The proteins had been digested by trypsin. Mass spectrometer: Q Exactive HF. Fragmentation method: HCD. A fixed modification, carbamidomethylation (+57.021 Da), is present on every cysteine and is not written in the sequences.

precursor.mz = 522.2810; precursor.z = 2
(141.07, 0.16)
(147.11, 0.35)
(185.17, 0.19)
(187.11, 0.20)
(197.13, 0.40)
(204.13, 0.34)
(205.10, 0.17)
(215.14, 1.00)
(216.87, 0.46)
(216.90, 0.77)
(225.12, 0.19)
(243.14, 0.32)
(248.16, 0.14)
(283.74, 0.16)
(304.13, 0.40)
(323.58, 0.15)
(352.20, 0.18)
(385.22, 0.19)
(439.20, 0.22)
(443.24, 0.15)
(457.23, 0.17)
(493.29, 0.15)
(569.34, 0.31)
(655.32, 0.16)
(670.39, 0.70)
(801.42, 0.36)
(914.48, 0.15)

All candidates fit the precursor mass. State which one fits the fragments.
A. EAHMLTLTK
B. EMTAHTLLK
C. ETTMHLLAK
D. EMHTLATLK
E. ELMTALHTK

E, peptide ELMTALHTK.

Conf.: 99%
Fragment ions:
  147.11 y1
  248.16 y2
  385.22 y3
  569.34 y5
  670.39 y6
  801.42 y7
  243.14 b2
  225.12 b2-H2O
  215.14 a2
  304.13 int MTA